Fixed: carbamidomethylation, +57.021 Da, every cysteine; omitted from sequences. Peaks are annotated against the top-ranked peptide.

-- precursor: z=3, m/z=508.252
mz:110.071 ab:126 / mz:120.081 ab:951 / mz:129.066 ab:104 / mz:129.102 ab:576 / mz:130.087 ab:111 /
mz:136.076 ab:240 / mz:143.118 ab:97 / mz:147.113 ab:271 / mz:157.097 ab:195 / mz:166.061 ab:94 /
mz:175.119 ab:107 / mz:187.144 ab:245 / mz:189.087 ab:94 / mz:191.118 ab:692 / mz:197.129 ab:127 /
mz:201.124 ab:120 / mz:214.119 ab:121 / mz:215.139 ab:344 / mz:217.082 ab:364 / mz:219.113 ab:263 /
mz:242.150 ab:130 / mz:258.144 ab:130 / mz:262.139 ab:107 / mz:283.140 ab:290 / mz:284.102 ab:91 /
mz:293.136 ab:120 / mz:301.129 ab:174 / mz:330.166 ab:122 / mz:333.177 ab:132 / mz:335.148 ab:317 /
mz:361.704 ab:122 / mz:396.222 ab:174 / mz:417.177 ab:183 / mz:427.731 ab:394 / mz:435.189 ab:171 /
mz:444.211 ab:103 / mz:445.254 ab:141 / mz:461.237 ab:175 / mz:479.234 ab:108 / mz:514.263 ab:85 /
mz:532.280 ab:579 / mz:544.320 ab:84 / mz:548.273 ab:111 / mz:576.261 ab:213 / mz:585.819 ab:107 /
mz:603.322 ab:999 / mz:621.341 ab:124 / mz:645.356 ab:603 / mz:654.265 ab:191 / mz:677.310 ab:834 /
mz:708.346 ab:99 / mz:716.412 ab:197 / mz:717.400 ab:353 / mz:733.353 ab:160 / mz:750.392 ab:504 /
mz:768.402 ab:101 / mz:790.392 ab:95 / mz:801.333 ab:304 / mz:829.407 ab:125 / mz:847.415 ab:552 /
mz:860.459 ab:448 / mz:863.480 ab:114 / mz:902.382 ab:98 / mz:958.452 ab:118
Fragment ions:
120.081,F immonium
129.102,y1-H2O
130.087,y1-NH3
147.113,y1
191.118,a2
219.113,b2
262.139,y2
330.166,int SEI
333.177,y3
417.177,b4-H2O
435.189,b4
444.211,y4-NH3
461.237,y4
479.234,y9-H2O++
548.273,b5
576.261,y5
677.310,y6
733.353,b7
790.392,y7
829.407,b8-NH3
847.415,y8
958.452,y9-NH3
Peptide: AFSEIQGLTDQADK, 99%
Calculated monoisotopic mass: 1521.7311 Da
Protein: MAX gene-associated protein (MGA, Q8IWI9)
Taxon: Homo sapiens
Observed mass: 1521.734 Da

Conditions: Organism of origin: Homo sapiens. Experimental condition: strain: U2OS; treatment: hydroxyurea; time: 2 h; extract: His10-SUMO-2 conjugate purification (denaturing). Digestion: trypsin. Fragmentation = HCD.